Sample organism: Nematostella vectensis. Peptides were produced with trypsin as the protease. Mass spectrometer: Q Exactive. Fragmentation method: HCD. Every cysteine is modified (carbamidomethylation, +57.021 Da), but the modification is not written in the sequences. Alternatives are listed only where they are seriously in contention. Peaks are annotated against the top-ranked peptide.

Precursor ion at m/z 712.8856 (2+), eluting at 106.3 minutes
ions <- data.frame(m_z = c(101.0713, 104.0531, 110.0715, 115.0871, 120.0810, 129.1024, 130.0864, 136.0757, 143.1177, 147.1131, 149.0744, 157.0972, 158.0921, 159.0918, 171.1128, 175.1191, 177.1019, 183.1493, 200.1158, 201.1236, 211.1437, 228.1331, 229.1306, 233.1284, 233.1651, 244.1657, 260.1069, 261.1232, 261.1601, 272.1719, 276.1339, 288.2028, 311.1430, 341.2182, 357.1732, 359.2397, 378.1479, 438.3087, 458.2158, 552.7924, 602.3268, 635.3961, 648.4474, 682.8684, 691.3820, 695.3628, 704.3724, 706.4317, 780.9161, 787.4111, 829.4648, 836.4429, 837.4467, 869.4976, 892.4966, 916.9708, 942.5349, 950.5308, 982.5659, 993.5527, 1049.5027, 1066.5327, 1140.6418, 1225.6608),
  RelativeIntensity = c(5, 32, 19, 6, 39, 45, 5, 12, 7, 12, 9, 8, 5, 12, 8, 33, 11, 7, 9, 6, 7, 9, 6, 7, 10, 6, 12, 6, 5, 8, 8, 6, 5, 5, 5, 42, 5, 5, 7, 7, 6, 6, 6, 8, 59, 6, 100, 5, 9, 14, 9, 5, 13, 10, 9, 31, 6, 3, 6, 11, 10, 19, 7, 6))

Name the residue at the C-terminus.
Arginine, R.

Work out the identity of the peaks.
| m/z | ion |
|---|---|
| 175.12 | y(1) |
| 359.24 | y(3) |
| 837.45 | y(7) |
| 950.53 | y(8) |
| 1225.66 | y(10) |
| 200.12 | b(1) |
| 1066.53 | b(8) |
| 158.09 | y(1)-NH3 |
| 229.13 | y(2)-NH3 |
| 311.14 | b(2)-NH3 |
| 458.22 | b(3)-NH3 |
| 1049.50 | b(8)-NH3 |
| 704.37 | precursor-NH3++ |
| 101.07 | immonium Q |
| 120.08 | immonium F |
| 136.08 | immonium Y |

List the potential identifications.
[Carbamyl]-RQFIYSLDLAR
Match probability: 85%
Alternative assignments: something else [15%]

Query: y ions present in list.
y1, y3, y7, y8 and y10.

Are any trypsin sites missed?
1, on the C-terminal side of R1.

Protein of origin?
GDP-L-fucose synthase (NEMVEDRAFT_v1g124032, A7SMS4), residues 225 to 235.